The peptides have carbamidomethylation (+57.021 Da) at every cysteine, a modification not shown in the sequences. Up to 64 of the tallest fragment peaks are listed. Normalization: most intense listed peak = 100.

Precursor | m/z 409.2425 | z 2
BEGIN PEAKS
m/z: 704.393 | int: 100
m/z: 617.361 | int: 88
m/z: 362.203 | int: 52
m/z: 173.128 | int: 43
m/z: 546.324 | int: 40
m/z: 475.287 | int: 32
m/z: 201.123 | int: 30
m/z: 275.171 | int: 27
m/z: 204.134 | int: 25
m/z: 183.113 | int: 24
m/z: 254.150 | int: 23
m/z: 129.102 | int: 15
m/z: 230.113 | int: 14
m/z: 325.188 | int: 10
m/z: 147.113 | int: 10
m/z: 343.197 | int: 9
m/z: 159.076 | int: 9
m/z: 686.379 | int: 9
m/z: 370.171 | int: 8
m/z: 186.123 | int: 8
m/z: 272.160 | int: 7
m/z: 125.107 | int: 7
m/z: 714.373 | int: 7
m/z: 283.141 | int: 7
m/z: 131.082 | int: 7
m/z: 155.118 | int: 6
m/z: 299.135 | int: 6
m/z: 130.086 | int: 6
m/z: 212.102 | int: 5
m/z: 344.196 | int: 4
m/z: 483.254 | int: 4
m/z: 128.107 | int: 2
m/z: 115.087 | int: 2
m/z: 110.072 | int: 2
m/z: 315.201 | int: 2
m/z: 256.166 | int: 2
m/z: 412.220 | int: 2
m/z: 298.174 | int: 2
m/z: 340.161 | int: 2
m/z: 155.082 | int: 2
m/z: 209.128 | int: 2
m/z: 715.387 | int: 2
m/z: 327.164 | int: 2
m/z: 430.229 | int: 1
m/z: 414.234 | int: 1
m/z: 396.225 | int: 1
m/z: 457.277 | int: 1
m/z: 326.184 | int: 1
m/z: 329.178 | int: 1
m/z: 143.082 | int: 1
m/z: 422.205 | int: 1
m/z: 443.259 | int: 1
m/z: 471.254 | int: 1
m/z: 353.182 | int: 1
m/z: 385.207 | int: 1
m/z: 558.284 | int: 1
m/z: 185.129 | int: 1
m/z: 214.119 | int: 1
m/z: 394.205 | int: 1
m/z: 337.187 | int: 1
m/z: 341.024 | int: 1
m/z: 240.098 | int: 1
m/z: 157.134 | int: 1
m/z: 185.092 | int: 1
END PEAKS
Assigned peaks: y1 = 147.113, y2 = 204.134, y3 = 275.171, y4 = 362.203, y5 = 475.287, y6 = 546.324, y7 = 617.361, y8 = 704.393, b2 = 201.123, b3 = 272.160, b4 = 343.197, y1-H2O = 129.102, y1-NH3 = 130.086, y2-H2O = 186.123, y4-H2O = 344.196, y5-H2O = 457.277, y8-H2O = 686.379, b2-H2O = 183.113, b3-H2O = 254.150, b4-H2O = 325.188, a2 = 173.128, a4 = 315.201, AA-CO internal = 115.087, SA-CO internal = 131.082, AA internal = 143.082, AL-CO internal = 157.134, SA internal = 159.076, AL internal = 185.129, SAA-H2O internal = 212.102, SAA internal = 230.113, AAL internal = 256.166
Best hit: LSAALSAGK, very high
Molecular formula: C35H64N10O12; Mass error: -0.1 ppm; Backbone bonds with an ion: 8 of 8

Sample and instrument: Biological source: Homo sapiens. Fragmentation = HCD.